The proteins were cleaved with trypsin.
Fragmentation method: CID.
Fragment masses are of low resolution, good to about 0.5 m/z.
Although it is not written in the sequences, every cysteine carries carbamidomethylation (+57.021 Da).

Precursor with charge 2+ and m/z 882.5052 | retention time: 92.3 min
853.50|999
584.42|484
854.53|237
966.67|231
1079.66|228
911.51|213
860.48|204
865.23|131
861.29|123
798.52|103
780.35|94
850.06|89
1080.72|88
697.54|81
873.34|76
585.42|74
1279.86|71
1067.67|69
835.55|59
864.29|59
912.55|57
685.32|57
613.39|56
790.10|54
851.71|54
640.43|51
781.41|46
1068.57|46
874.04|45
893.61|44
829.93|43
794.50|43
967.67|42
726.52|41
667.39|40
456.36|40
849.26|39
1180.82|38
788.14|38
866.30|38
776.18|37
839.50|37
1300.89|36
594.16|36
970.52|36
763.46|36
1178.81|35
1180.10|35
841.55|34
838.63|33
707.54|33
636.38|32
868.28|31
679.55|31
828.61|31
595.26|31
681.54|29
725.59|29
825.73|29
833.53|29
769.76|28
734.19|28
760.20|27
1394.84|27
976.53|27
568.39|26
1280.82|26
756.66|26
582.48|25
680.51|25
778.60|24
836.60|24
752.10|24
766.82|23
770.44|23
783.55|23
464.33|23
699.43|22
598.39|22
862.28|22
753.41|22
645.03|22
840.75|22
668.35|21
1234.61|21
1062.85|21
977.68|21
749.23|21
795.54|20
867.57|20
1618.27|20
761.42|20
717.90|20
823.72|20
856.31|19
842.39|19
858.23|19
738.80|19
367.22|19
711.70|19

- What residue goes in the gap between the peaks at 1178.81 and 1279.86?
  The match is threonine (T): gap 101.05, residue mass 101.05.

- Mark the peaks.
  584.42 [y5], 699.43 [y6 +D], 853.50 [y8 +PG], 966.67 [y9 +L], 1079.66 [y10 +L], 1178.81 [y11 +V], 1279.86 [y12 +T], 640.43 [y12++], 1394.84 [y13 +D], 685.32 [b7], 798.52 [b8 +L], 911.51 [b9 +L], 835.55 [y8-H2O], 568.39 [b6-H2O], 667.39 [b7-H2O], 780.35 [b8-H2O], 893.61 [b9-H2O], 770.44 [a8], 585.42 [y5 M+1], 836.60 [y8-H2O M+1], 854.53 [y8 M+1], 912.55 [b9 M+1], 967.67 [y9 M+1], 1080.72 [y10 M+1], 1280.82 [y12 M+1]

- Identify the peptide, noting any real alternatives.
  * GQIADTVLLPGDPLRAK (confident, 99%)

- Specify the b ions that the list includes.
  b7, b8 and b9.

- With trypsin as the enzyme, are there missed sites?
  The peptide has 1, after R15.

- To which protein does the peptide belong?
  Purine nucleoside phosphorylase DeoD-type (deoD, O34925), residues 10 to 26.

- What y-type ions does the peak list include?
  y5, y6, y8, y9, y10, y11, y12 and y13.